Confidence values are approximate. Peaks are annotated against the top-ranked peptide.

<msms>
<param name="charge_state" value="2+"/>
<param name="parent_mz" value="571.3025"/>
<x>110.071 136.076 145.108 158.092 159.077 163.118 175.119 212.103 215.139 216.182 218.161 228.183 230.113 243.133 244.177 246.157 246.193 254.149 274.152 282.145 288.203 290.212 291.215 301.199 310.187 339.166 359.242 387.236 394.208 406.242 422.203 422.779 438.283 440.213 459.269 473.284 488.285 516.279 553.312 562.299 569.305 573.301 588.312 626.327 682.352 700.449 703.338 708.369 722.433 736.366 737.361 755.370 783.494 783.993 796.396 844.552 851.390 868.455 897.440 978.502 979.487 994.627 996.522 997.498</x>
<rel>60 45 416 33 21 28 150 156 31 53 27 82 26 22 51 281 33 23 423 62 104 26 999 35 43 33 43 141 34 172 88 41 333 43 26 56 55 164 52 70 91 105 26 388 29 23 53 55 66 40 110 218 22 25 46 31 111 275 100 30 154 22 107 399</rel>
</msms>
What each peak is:
imm. Y: 136.076
tag ion: 145.108
int. LE-CO: 215.139
int. LE: 243.133
a(1): 246.157
b(1): 274.152
y(1): 291.215
a(2): 359.242
b(2): 387.236
y(2): 406.242
a(3): 488.285
b(3): 516.279
p-H2O++: 562.299
y(3): 569.305
b(4): 573.301
y(4): 626.327
a(5): 708.369
b(5): 736.366
y(5)-H2O: 737.361
y(5): 755.370
b(6): 851.390
y(6): 868.455
Shortlist:
- (+144.10)-ELEGYDK(+144.10), very strong, 99%
Modified residues: an iTRAQ 4-plex tag on the N-terminus and an iTRAQ 4-plex tag on K7; Chemical formula: C45[13C]6H80N10[15N]2O17; Intensity explained: 60%; Protein: Leucine-rich repeat-containing protein 57 (Lrrc57, Q9D1G5); Taxon: Mus musculus; Residues whose order the peaks leave open: none

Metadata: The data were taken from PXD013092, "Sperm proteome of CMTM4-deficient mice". Derived from Mus musculus. Pooled sperm proteins reduced with DTT, alkylated with iodoacetamide, trypsin digested overnight, iTRAQ labelled; analysed on a Q Exactive. Conditions of this sample: material: sperm; itraq mix: Cmtm4 knockout and wild type. The peptides result from digestion with trypsin. The data come from Q Exactive.